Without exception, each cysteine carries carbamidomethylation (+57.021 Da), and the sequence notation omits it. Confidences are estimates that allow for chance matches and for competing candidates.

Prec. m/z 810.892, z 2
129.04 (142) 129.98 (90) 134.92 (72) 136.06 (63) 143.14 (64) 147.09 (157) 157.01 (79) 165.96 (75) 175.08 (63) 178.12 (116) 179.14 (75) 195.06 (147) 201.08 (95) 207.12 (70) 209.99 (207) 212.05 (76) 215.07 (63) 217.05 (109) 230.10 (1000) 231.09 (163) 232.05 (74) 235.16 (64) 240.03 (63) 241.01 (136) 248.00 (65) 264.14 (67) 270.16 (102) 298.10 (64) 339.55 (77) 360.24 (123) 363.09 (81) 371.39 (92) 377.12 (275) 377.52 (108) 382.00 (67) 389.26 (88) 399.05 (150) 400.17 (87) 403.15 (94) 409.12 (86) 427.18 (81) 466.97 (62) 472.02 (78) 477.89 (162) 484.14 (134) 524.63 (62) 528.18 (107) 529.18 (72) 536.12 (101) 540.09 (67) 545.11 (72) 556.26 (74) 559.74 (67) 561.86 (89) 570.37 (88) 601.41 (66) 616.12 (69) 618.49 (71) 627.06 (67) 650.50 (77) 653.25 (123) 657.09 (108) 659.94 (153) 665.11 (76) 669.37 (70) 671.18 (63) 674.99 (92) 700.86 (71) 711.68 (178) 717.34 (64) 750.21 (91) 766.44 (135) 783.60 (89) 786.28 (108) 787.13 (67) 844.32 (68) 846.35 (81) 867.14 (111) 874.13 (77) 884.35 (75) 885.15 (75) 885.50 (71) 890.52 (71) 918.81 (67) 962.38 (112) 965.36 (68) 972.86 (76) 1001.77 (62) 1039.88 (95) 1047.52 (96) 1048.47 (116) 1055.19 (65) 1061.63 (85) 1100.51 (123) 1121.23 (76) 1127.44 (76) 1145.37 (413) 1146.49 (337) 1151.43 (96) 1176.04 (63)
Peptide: TQFVPEATEEEVNK
Chance of being right: 99%
Modified residues: none; Calculated mass: 1619.7679 Da; Share of listed intensity explained: 26%; Cleavages seen: 6 of 13; Neutral mass: 1619.769 Da; Termini: one end was not made by the enzyme
Annotation: 129.04: y1-H2O | 147.09: y1 | 212.05: b2-H2O | 230.10: b2 | 360.24: y3 | 377.12: b3 | 556.26: b5-NH3 | 1048.47: y9 | 1127.44: y10-H2O | 1145.37: y10 | 1146.49: y10 13C

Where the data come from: The sample was digested using trypsin. The technique used to fragment the peptides was HCD. Fragments were measured at unit resolution, so match them within 0.5 m/z.